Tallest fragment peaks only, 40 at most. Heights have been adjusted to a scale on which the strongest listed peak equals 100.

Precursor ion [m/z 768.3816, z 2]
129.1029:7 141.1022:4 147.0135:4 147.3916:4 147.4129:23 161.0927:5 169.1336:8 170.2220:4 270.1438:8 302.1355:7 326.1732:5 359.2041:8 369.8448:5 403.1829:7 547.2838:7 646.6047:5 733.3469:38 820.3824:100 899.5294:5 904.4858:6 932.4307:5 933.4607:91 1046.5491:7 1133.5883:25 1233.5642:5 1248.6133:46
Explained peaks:
359.2041: y3 +PSR
547.2838: y5 +ST
733.3469: y7 +GE
820.3824: y8 +S
933.4607: y9 +L
1046.5491: y10 +L
1133.5883: y11 +S
1248.6133: y12 +D
403.1829: b4
270.1438: b3-H2O
161.0927: a2
302.1355: SVD internal
First choice: TSVDSLLSGESTPSR
Estimated probability: 99%
Close rivals: none
PTMs: none
Chemical formula: C62H106N18O27
Precursor mass error: +0.8 ppm
Matched intensity: 80%
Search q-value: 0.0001
Order not shown by the fragments: T1-V3, G9-E10, S11-T12, P13-R15

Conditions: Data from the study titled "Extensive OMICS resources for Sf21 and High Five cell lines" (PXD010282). The study's record names Spodoptera frugiperda and Trichoplusia ni. Sample details: strain: High Five; material: cells; extract: tryptic peptides, high pH reversed-phase prefractionated; method: MaxQuant Andromeda peak list, HCD FTMS. Proteins were digested with trypsin. The software merged each recognised isotope cluster into one peak at charge 1.